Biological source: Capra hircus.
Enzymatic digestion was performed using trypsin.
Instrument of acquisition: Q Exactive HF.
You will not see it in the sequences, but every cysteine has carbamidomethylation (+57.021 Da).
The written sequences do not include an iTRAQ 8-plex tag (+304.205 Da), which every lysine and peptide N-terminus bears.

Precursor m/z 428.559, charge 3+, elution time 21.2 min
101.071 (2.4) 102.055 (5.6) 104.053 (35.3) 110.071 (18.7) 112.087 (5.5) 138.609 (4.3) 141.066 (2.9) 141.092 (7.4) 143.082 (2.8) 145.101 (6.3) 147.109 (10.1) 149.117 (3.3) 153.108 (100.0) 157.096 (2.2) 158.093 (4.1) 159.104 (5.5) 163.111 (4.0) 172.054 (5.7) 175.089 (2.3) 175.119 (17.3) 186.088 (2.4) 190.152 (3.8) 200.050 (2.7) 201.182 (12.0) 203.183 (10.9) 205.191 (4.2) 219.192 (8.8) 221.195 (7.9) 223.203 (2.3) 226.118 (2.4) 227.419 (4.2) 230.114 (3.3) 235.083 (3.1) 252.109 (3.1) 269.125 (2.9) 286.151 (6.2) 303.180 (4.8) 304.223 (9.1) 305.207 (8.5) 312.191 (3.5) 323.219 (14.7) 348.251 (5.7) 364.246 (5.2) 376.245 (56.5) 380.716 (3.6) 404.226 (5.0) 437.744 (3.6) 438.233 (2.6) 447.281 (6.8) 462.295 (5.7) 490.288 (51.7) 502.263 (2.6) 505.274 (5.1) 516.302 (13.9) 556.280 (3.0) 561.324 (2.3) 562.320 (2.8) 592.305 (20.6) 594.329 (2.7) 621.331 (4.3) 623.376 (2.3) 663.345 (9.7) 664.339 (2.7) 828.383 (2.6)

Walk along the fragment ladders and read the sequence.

The neutral mass of the precursor (m/z 428.559, 3+) is 1282.655 Da.

The y ions, taken from the C-terminus, build up from water plus a proton (19.018):
y1 175.119: +156.101 = R
y2 303.180: +128.061 = Q
y3 404.226: +101.046 = T
y4 505.274: +101.048 = T
y5 592.305: +87.031 = S
y6 663.345: +71.040 = A
MH+ exceeds the last y ion by 620.32, corresponding to a gap (could be C(+57.02) + R, after taking off the terminal +304.21, in either order)

From the N-terminus, the b series, with one proton (1.007) as its origin:
b1 376.245: +375.238 = A with the terminal +304.21
b2 490.288: +114.043 = N
b3 621.331: +131.043 = M

matched_peptide = ANMASTTQR; calculated_mass = 1282.661 Da.

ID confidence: 99%
Peak labels: 101.071 = imm Q, 104.053 = imm M, 112.087 = imm R-NH3, 158.093 = y1-NH3, 175.119 = y1, 286.151 = y2-NH3, 303.180 = y2, 348.251 = a1, 376.245 = b1, 404.226 = y3, 462.295 = a2, 490.288 = b2, 505.274 = y4, 592.305 = y5, 621.331 = b3, 663.345 = y6